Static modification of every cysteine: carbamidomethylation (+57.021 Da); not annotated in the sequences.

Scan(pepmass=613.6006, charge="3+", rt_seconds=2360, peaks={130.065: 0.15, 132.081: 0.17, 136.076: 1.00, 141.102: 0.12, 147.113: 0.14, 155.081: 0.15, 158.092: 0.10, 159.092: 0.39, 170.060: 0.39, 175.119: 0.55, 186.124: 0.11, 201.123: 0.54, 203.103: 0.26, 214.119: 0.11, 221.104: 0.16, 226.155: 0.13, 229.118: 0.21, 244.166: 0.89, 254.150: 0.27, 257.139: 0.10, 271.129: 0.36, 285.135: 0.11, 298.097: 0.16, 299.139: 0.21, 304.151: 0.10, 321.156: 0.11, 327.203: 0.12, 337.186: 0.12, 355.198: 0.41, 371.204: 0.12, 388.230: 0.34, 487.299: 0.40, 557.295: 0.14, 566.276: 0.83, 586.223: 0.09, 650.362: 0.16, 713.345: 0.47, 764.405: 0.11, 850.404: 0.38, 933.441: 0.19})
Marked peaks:
  136.076 Y immonium
  175.119 y1
  487.299 y4
  159.092 W immonium
  388.230 y3
  650.362 y5
  371.204 y3-NH3
  764.405 y6
  158.092 y1-NH3
Call: WFCHVDDDNYVNVR
Reliability: fairly confident
PTMs: only the fixed ones
Chemical formula: C81H111N23O25S
Calculated mass: 1837.7842 Da
Error: -2.3 ppm
Matched intensity: 29%
Bonds covered: 5 of 13
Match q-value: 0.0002
From protein: O-fucosylpeptide 3-beta-N-acetylglucosaminyltransferase (LFNG, A0A3Q2LTJ8)
Protein's organism: Equus caballus
Observed mass: 1837.780 Da

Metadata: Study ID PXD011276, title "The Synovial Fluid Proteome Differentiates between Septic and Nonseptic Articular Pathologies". The specimen is from Equus caballus. Sample details: material: synovial fluid; health: osteochondrosis; extract: ProteoMiner low-abundance protein enrichment, on-bead tryptic digest. Protease: trypsin. Measured on Q Exactive.